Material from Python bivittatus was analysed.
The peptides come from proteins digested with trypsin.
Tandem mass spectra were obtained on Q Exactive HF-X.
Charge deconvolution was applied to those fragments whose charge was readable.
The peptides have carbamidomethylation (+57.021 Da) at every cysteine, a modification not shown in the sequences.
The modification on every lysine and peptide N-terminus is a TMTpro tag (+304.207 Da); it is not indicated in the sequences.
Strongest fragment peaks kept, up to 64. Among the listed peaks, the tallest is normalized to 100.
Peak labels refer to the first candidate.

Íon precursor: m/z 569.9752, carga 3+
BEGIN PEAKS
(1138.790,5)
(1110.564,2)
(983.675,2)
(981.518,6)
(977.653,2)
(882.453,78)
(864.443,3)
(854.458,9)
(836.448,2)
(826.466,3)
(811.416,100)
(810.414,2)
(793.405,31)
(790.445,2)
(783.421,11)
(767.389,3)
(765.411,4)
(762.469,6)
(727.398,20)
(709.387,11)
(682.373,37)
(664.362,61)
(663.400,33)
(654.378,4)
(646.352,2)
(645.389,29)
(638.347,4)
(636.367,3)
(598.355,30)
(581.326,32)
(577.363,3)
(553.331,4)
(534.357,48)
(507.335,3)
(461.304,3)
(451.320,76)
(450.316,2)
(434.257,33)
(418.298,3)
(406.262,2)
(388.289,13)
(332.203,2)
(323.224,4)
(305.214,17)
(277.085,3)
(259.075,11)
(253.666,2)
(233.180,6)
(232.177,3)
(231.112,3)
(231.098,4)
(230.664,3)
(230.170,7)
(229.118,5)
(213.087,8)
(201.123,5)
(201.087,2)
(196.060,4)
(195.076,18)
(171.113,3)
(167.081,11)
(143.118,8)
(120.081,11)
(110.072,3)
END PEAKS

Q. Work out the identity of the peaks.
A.
imm(F)	120.081
internal AV-CO	143.118
internal AV	171.113
internal EA	201.087
internal VE-CO	201.123
internal TE-H2O	213.087
internal VE	229.118
internal TE	231.098
internal EM[Oxidation]-H2O	259.075
internal EM[Oxidation]	277.085
whole tag	305.214
a1	406.262
b1	434.257
y1	451.320
y2-CH4SO	534.357
a2	553.331
b2	581.326
y2	598.355
a3	654.378
y3-CH4SO	663.400
b3-H2O	664.362
b3	682.373
y3-H2O	709.387
y3	727.398
y4-CH4SO	762.469
a4	783.421
b4-H2O	793.405
b4	811.416
y4	826.466
precursor 2+	854.458
b5-H2O	864.443
b5	882.453
b6	981.518
b7	1110.564

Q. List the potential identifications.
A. EFTEAVEM[Oxidation]K - almost certain

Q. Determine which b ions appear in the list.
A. b1, b2, b3, b4, b5, b6 and b7.

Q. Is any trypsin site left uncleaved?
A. No site was missed.

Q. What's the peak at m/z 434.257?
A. At m/z 434.257 the ion is b1, which denotes the first residue (E), charge 1+.